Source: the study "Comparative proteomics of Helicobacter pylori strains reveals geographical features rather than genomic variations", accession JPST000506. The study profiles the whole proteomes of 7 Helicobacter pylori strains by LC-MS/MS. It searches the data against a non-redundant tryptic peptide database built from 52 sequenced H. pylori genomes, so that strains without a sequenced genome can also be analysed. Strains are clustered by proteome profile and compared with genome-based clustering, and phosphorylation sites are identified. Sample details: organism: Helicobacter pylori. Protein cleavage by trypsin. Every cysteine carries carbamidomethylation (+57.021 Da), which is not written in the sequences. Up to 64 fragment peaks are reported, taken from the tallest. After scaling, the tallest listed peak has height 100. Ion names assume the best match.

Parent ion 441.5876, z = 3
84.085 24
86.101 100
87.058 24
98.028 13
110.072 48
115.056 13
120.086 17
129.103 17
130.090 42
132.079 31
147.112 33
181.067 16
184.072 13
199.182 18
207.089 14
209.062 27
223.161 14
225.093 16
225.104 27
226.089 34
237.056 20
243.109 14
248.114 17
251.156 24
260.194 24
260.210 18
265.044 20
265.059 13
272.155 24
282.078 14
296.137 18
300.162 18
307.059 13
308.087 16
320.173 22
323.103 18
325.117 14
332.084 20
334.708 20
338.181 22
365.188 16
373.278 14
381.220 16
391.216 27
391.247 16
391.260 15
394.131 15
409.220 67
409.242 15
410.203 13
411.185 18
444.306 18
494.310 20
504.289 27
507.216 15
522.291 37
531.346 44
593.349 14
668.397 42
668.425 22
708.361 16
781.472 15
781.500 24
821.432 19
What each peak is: Imm-H 110.072 | y(1)-H2O+ 129.103 | y(1)+ 147.112 | b(2)-H2O+ 225.093 | b(2)+ 243.109 | y(2)+ 260.194 | y(6)++ 334.708 | y(3)+ 373.278 | y(7)++ 391.247 | y(4)+ 444.306 | y(5)+ 531.346 | y(6)+ 668.397 | y(7)+ 781.500
Peptide matches:
- NQDAIIHSAIIK, confident, 99%
Molecular formula: C58H99N17O18; Share of listed intensity explained: 23%; Bonds covered: 8 of 11; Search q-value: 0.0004; Measured neutral mass: 1321.741 Da; Order taken from the database: N1-Q2, D3-I5